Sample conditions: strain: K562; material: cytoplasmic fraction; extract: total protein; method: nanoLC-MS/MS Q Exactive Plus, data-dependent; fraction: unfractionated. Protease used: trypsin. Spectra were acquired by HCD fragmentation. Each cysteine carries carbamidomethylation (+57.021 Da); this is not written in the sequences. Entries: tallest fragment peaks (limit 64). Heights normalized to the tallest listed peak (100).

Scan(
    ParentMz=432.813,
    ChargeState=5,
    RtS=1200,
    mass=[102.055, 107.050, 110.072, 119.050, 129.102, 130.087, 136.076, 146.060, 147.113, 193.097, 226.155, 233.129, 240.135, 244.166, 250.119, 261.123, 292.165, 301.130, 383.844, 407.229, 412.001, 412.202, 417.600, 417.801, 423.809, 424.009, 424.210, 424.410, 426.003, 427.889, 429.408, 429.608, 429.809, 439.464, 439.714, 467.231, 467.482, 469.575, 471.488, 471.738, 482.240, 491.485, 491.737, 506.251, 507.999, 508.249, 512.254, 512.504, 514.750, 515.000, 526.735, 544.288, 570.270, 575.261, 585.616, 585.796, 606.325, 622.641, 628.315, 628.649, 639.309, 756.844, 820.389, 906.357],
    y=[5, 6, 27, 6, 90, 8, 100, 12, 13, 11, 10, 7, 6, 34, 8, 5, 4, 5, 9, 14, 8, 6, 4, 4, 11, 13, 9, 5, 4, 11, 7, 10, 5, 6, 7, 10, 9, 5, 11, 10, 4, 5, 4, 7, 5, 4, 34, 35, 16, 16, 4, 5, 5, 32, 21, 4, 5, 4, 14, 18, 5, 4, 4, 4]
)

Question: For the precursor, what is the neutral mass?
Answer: Taking the proton mass 1.00728 off the m/z and then multiplying by 5 gives 2159.029 Da.

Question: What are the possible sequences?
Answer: NYKGYEKKPYCNAHYPK - 99%

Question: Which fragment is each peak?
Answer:
102.055 imm. E
110.072 imm. H
129.102 y1-H2O+
130.087 y1-NH3+
136.076 imm. Y
147.113 y1+
226.155 y2-H2O+
233.129 internal-PY-CO
244.166 y2+
250.119 a2+
261.123 internal-PY
292.165 internal-YK
301.130 internal-HY
383.844 y9+++
407.229 y3+
429.408 prec-NH3^5
429.608 prec-NH3^5 isotope
429.809 prec-NH3^5 2nd isotope
512.254 y12+++
526.735 y8++
544.288 y4+
575.261 y9++
585.616 y14+++
628.315 y15+++
628.649 y15+++ isotope
639.309 y10++

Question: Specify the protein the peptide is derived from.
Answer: LIM and SH3 domain protein 1 (LASP1, Q14847), residues 43 to 59.